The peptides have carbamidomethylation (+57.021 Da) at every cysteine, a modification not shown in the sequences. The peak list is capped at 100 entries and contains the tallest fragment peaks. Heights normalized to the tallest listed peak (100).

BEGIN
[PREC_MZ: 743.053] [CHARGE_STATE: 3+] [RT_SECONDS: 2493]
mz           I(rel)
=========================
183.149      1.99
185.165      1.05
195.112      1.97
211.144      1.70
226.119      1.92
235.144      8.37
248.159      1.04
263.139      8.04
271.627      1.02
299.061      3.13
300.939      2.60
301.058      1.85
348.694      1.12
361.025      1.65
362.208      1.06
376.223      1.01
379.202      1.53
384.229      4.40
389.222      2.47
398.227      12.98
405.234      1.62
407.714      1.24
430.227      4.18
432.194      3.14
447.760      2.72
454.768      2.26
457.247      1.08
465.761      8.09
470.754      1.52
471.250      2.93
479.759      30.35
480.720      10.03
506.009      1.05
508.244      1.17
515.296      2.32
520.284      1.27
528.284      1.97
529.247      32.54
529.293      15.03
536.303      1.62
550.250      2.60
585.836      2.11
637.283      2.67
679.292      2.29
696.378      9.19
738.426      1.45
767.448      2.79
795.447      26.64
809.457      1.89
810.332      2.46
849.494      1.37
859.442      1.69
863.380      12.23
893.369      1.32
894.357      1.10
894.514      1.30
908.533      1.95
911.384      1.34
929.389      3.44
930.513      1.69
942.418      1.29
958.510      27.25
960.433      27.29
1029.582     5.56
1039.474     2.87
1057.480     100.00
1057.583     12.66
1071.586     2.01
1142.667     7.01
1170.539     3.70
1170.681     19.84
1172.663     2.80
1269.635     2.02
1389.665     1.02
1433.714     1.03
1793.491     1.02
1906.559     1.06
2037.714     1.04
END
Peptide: GSVRAPQVYVLPPPEEEMTK
Posterior probability: 0.99
PTMs: none
Share of listed intensity explained: 79%
Measured neutral mass: 2226.137 Da
Order not shown by the fragments: G1-Q7, P14-E15, T19-K20
Fragment annotation:
y9	1057.480
y9 2+	529.247
b9 2+	479.759
y8	960.433
b9	958.510
b8	795.447
b10 2+	529.293
b8 2+	398.227
b10	1057.583
y7	863.380
y8 2+	480.720
b7	696.378
VY-CO internal	235.144
VY internal	263.139
a10	1029.582
y7 2+	432.194
b9-NH3 2+	471.250
y9-H2O	1039.474
a8	767.448
y5	637.283
PPPEE internal	550.250
b8-H2O 2+	389.222
PPPEEE internal	679.292
b11 2+	585.836
y11	1269.635
LP-CO internal	183.149
PP internal	195.112
b3-H2O	226.119
LP internal	211.144
a9	930.513
y3	379.202
b9-H2O 2+	470.754
y8-H2O	942.418
b10-H2O 2+	520.284
y4	508.244
b7 2+	348.694
VYV internal	362.208
y2	248.159
YVL internal	376.223

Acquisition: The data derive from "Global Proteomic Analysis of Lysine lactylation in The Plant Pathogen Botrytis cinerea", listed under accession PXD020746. Experimental condition: organism: Botrytis cinerea; strain: B05.10; material: mycelium; genotype: wild type; medium: YEPD; extract: anti-lactyllysine enriched tryptic peptides. The protease here was trypsin. Measured on Q Exactive HF (HCD).